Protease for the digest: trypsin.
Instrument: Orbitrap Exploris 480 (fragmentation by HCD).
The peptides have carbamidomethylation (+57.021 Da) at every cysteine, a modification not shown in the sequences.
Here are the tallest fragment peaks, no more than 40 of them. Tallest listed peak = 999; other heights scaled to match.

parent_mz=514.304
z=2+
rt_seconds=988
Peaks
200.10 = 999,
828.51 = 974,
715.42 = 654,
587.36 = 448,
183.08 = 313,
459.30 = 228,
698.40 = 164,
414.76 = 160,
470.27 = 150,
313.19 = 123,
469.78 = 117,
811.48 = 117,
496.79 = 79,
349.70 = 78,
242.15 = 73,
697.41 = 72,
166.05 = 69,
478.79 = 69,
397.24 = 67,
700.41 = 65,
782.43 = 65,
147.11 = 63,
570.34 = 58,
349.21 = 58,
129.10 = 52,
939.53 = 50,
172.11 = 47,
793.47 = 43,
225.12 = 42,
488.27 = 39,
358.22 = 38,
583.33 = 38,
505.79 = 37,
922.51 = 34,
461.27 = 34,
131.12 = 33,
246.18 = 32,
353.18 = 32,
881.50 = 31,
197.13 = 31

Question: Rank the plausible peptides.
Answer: AQLQQGRVK [0.99]

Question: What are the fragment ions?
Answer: 147.11 -> y1 | 246.18 -> y2 | 459.30 -> y4 | 587.36 -> y5 | 715.42 -> y6 | 358.22 -> y6 2+ | 828.51 -> y7 | 414.76 -> y7 2+ | 478.79 -> y8 2+ | 200.10 -> b2 | 313.19 -> b3 | 782.43 -> b7 | 881.50 -> b8 | 129.10 -> y1-H2O | 570.34 -> y5-NH3 | 698.40 -> y6-NH3 | 349.70 -> y6-NH3 2+ | 811.48 -> y7-NH3 | 939.53 -> y8-NH3 | 470.27 -> y8-NH3 2+ | 183.08 -> b2-NH3 | 172.11 -> a2 | 505.79 -> p-NH3 2+ | 242.15 -> internal QL

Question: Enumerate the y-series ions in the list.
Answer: y1, y2, y4, y5, y6, y7 and y8.

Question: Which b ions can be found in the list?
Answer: b2, b3, b7 and b8.